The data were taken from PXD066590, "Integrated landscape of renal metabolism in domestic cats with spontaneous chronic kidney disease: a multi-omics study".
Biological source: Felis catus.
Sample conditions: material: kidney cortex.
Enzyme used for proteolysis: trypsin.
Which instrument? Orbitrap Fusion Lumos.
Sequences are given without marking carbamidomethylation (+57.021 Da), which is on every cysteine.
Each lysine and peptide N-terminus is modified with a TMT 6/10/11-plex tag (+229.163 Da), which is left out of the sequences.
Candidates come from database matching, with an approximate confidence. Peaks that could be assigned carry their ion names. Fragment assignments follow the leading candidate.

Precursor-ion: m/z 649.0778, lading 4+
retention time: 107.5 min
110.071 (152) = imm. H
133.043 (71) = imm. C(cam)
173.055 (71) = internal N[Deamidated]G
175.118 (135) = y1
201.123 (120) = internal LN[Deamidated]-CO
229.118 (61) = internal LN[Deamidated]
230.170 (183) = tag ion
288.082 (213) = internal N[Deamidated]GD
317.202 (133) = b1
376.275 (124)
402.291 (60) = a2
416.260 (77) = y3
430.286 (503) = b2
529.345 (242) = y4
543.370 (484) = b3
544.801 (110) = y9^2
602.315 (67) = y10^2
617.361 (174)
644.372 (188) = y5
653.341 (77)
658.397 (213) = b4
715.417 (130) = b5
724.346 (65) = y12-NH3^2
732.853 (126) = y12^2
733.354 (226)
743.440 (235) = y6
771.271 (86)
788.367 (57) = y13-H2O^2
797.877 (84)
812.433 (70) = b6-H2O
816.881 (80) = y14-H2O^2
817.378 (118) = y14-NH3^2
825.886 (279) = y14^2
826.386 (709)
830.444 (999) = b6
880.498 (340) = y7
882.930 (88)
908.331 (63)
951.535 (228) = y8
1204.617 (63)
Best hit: SLLN[Deamidated]GDIGECTDHAHVDLQLR
Reliability: 99%
Modifications: deamidation on N4
Elemental formula: C106[13C]4H178N31[15N]O38S
Precursor error: +0.6 ppm
Matched intensity: 77%
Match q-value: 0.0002
From protein: Cystatin kininogen-type domain-containing protein (KNG1, A0ABI7ZEX4)
Location: 220-240
Taxon: Felis catus
Precursor neutral mass: 2592.282 Da
Stretches of unproven order: G8-E9, C10-T11, Q19-L20